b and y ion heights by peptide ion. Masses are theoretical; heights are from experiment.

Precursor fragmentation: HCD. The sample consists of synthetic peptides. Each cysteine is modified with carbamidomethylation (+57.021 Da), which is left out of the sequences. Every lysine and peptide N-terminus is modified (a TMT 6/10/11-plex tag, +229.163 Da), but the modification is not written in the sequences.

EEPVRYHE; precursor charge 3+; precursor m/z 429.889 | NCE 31
• 148.060[40] (y1)
• 285.119[13] (y2)
• 359.213[31] (b1)
• 400.706[16] (y6++)
• 420.742[100] (b5++)
• 488.255[99] (b2)
• 502.274[31] (b6++)
• 570.804[47] (b7++)
• 585.308[8] (b3)
• 604.284[16] (y4)
• 684.377[11] (b4)
• 703.352[10] (y5)
• 800.405[13] (y6)

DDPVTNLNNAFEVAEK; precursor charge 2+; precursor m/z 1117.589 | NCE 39
• 345.197[21] (b1)
• 376.276[30] (y1)
• 460.224[100] (b2)
• 505.318[13] (y2)
• 557.277[10] (b3)
• 576.355[22] (y3)
• 656.345[14] (b4)
• 675.424[13] (y4)
• 739.396[4] (y11++)
• 757.393[6] (b5)
• 804.466[7] (y5)
• 871.436[12] (b6)
• 951.535[7] (y6)
• 984.520[5] (b7)
• 1022.572[4] (y7)
• 1098.563[3] (b8)
• 1136.615[3] (y8)
• 1212.606[3] (b9)
• 1250.658[3] (y9)
• 1283.643[2] (b10)
• 1363.742[2] (y10)
• 1477.785[1] (y11)

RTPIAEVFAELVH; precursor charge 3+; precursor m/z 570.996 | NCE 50
• 156.077[100] (y1)
• 193.639[2] (b1++)
• 255.145[6] (y2)
• 349.232[4] (b4++)
• 384.750[12] (b5++)
• 386.271[5] (b1)
• 449.271[83] (b6++)
• 487.319[2] (b2)
• 498.806[32] (b7++)
• 572.340[12] (b8++)
• 607.858[3] (b9++)
• 697.456[2] (b4)
• 768.493[4] (b5)
• 897.536[28] (b6)
• 996.604[8] (b7)
• 1143.672[2] (b8)

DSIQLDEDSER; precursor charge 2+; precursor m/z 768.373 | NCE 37
• 175.119[63] (y1)
• 304.162[6] (y2)
• 345.197[42] (b1)
• 391.194[100] (y3)
• 432.229[40] (b2)
• 506.221[19] (y4)
• 545.313[37] (b3)
• 635.263[60] (y5)
• 673.372[51] (b4)
• 750.290[9] (y6)
• 786.456[16] (b5)
• 863.374[8] (y7)
• 901.483[36] (b6)
• 991.433[9] (y8)
• 1030.525[7] (b7)
• 1104.517[6] (y9)
• 1145.552[20] (b8)
• 1191.549[23] (y10)
• 1232.584[3] (b9)
• 1361.627[6] (b10)

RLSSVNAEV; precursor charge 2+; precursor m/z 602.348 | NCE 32
• 118.086[3] (y1)
• 247.129[2] (y2)
• 318.166[2] (y3)
• 337.213[4] (b4++)
• 386.271[2] (b1)
• 386.748[2] (b5++)
• 443.769[33] (b6++)
• 479.288[28] (b7++)
• 543.809[100] (b8++)
• 673.419[2] (b4)
• 772.488[4] (b5)
• 886.531[8] (b6)
• 957.568[7] (b7)
• 1086.610[5] (b8)

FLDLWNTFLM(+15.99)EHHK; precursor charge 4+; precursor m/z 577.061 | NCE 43
• 257.171[9] (y2++)
• 325.700[12] (y3++)
• 376.276[30] (y1)
• 377.239[12] (b1)
• 390.222[3] (y4++)
• 463.739[6] (y5++)
• 490.323[9] (b2)
• 513.335[35] (y2)
• 520.281[9] (y6++)
• 593.816[5] (y7++)
• 605.350[100] (b3)
• 644.339[3] (y8++)
• 650.394[9] (y3)
• 701.361[2] (y9++)
• 718.434[28] (b4)
• 779.436[4] (y4)
• 904.513[3] (b5)

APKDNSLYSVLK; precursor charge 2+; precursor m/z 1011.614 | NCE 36
• 301.207[37] (b1)
• 376.276[50] (y1)
• 489.360[30] (y2)
• 536.314[4] (b6++)
• 588.428[13] (y3)
• 592.856[5] (b7++)
• 674.387[9] (b8++)
• 675.460[16] (y4)
• 717.903[13] (b9++)
• 755.518[6] (b3)
• 767.438[7] (b10++)
• 823.980[5] (b11++)
• 838.524[14] (y5)
• 861.514[100] (y11++)
• 870.545[34] (b4)
• 951.608[9] (y6)
• 984.588[6] (b5)
• 1038.640[6] (y7)
• 1071.620[6] (b6)
• 1152.683[29] (y8)
• 1184.704[9] (b7)
• 1267.710[7] (y9)
• 1347.767[12] (b8)
• 1434.799[8] (b9)
• 1533.868[9] (b10)
• 1646.952[7] (b11)
• 1722.020[12] (y11)

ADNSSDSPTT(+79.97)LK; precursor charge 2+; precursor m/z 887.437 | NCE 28
• 301.207[10] (b1)
• 376.276[54] (y1)
• 416.234[37] (b2)
• 489.360[58] (y2)
• 530.277[7] (b3)
• 617.309[8] (b4)
• 704.341[4] (b5)
• 771.422[3] (y4)
• 819.368[100] (b6)
• 868.474[10] (y5)
• 906.400[19] (b7)
• 955.506[23] (y6)
• 1104.501[5] (b9)
• 1358.640[6] (y10)

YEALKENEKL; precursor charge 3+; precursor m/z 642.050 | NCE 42
• 393.234[58] (b1)
• 489.360[69] (y2)
• 522.276[100] (b2)
• 532.331[23] (b5++)
• 593.313[79] (b3)
• 596.853[22] (b6++)
• 609.877[19] (y6++)
• 618.402[24] (y3)
• 653.874[14] (b7++)
• 666.419[13] (y7++)
• 701.937[23] (y8++)
• 706.397[50] (b4)
• 718.395[17] (b8++)
• 732.445[38] (y4)
• 766.458[24] (y9++)
• 861.488[40] (y5)
• 1063.655[13] (b5)

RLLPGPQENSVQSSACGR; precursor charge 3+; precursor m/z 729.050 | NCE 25
• 175.119[18] (y1)
• 232.140[10] (y2)
• 306.723[12] (b3++)
• 383.760[11] (b5++)
• 392.171[8] (y3)
• 432.287[12] (b6++)
• 463.208[14] (y4)
• 496.316[41] (b7++)
• 499.355[9] (b2)
• 550.240[23] (y5)
• 560.837[67] (b8++)
• 612.439[43] (b3)
• 617.859[59] (b9++)
• 637.272[60] (y6)
• 661.375[100] (b10++)
• 710.909[96] (b11++)
• 765.331[87] (y7)
• 766.514[9] (b5)
• 774.938[85] (b12++)
• 787.355[81] (y15++)
• 818.454[25] (b13++)
• 843.897[7] (y16++)
• 861.970[11] (b14++)
• 864.399[38] (y8)
• 897.489[18] (b15++)
• 951.431[26] (y9)
• 977.504[17] (b16++)
• 1006.015[15] (b17++)
• 1065.474[41] (y10)
• 1120.668[8] (b8)
• 1194.517[14] (y11)

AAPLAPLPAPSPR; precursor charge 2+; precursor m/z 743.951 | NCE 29
• 175.119[2] (y1)
• 272.172[4] (y2)
• 301.207[44] (b1)
• 372.244[100] (b2)
• 456.257[6] (y4)
• 469.297[3] (b3)
• 558.332[2] (y11++)
• 582.381[11] (b4)
• 593.851[3] (y12++)
• 624.346[9] (y6)
• 653.418[29] (b5)
• 737.430[1] (y7)
• 750.471[1] (b6)
• 834.483[22] (y8)
• 863.555[11] (b7)
• 905.520[6] (y9)
• 1018.604[2] (y10)
• 1031.645[6] (b9)
• 1115.657[40] (y11)
• 1186.694[12] (y12)
• 1215.730[1] (b11)

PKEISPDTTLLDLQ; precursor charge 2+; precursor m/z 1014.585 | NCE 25
• 147.076[5] (y1)
• 260.160[5] (y2)
• 375.187[1] (y3)
• 488.271[3] (y4)
• 601.356[1] (y5)
• 613.363[10] (b7++)
• 663.887[2] (b8++)
• 714.411[10] (b9++)
• 770.953[27] (b10++)
• 813.523[2] (b3)
• 827.495[30] (b11++)
• 885.008[100] (b12++)
• 926.608[4] (b4)
• 941.551[47] (b13++)
• 1013.640[5] (b5)
• 1102.563[1] (y10)
• 1225.719[2] (b7)
• 1326.767[1] (b8)
• 1427.815[2] (b9)
• 1540.899[2] (b10)
• 1653.983[2] (b11)
• 1769.010[2] (b12)

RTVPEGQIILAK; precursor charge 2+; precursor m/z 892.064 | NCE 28
• 376.276[100] (y1)
• 386.271[34] (b1)
• 447.313[53] (y2)
• 487.319[15] (b2)
• 560.397[58] (y3)
• 586.387[32] (b3)
• 612.369[17] (b9++)
• 668.911[16] (b10++)
• 673.481[19] (y4)
• 704.430[16] (b11++)
• 812.483[57] (b5)
• 971.645[43] (y7)
• 1197.740[29] (y9)
• 1223.731[18] (b9)
• 1296.809[11] (y10)
• 1336.815[15] (b10)
• 1407.852[19] (b11)

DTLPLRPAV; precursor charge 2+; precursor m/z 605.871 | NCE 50
• 118.086[3] (y1)
• 189.123[8] (y2)
• 286.176[23] (y3)
• 345.197[66] (b1)
• 442.277[5] (y4)
• 446.245[100] (b2)
• 463.287[6] (b6++)
• 555.361[3] (y5)
• 559.329[90] (b3)
• 652.414[7] (y6)
• 656.382[10] (b4)
• 765.498[3] (y7)
• 769.466[5] (b5)
• 866.546[10] (y8)